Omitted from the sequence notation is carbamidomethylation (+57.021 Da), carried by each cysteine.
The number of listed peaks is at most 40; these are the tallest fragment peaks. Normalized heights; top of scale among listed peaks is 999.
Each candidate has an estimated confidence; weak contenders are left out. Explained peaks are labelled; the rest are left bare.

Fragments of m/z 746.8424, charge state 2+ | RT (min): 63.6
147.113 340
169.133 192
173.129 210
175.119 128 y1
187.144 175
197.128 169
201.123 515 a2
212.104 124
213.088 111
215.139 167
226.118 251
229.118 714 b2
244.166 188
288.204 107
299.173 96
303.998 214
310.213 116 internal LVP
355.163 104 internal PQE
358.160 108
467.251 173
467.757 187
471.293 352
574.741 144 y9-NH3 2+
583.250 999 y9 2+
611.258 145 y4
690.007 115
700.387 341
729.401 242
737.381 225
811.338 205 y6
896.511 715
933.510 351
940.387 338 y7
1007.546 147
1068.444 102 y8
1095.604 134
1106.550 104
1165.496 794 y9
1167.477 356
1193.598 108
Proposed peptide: DLVPQEAEEFCR
Probability correct: 0.99
Modifications: only the fixed ones | Elemental formula: C63H97N17O23S | Theoretical neutral mass: 1491.6664 Da | Mass error: +2.6 ppm | Bond coverage: 7 of 11 | Species: Bos taurus

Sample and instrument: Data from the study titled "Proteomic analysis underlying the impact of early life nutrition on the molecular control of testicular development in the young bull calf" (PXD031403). The sample derives from Bos taurus. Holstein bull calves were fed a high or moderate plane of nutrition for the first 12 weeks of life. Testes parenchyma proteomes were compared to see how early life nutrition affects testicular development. Sample details: material: testes parenchyma. The protease here was trypsin. Spectra were recorded on Q Exactive using HCD fragmentation.